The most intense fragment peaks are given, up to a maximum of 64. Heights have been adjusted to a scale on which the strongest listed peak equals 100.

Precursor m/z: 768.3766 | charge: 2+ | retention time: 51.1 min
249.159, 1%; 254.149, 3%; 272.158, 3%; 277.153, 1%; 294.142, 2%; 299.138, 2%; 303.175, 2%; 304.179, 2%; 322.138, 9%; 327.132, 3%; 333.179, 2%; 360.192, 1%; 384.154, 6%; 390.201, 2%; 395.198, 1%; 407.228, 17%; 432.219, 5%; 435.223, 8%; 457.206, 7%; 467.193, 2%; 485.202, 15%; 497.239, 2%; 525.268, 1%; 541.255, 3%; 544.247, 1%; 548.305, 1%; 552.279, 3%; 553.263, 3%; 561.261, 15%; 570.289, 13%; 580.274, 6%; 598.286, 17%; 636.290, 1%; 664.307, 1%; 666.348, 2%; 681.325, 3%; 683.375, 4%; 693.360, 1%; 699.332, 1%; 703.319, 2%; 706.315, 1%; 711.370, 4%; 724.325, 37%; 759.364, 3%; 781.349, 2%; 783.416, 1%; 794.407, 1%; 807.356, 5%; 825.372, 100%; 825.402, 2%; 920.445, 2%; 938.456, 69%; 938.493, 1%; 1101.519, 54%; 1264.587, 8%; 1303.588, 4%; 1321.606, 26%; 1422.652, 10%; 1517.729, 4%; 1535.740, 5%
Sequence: ITGYYITYEEAGR 0.99
Modifications: none
Monoisotopic mass: 1534.7304 Da
Error: +5.4 ppm
Matched intensity: 90%
Bonds covered: 10 of 12
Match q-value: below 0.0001
Observed mass: 1534.739 Da
Assigned peaks: 249.159 = internal-YI-CO, 254.149 = b3-H2O, 272.158 = b3, 277.153 = internal-YI, 299.138 = internal-YY-CO, 303.175 = y3, 322.138 = internal-TGY, 327.132 = internal-YY, 384.154 = internal-GYY, 407.228 = a4, 432.219 = y4, 435.223 = b4, 485.202 = internal-TGYY, 497.239 = internal-GYYI, 561.261 = y5, 570.289 = a5, 580.274 = b5-H2O, 598.286 = b5, 683.375 = a6, 693.360 = b6-H2O, 703.319 = y12-NH3²⁺, 706.315 = y6-H2O, 711.370 = b6, 724.325 = y6, 759.364 = parent-H2O²⁺, 794.407 = b7-H2O, 807.356 = y7-H2O, 825.372 = y7, 920.445 = y8-H2O, 938.456 = y8, 1101.519 = y9, 1264.587 = y10, 1303.588 = y11-H2O, 1321.606 = y11, 1422.652 = y12, 1535.740 = parent

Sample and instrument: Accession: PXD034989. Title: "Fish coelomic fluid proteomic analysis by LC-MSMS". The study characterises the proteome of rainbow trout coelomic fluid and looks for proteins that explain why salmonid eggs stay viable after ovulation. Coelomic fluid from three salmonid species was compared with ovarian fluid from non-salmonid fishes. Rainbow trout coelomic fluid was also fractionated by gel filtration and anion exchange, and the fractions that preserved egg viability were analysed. The protease used was trypsin. The peptides were measured on timsTOF Pro.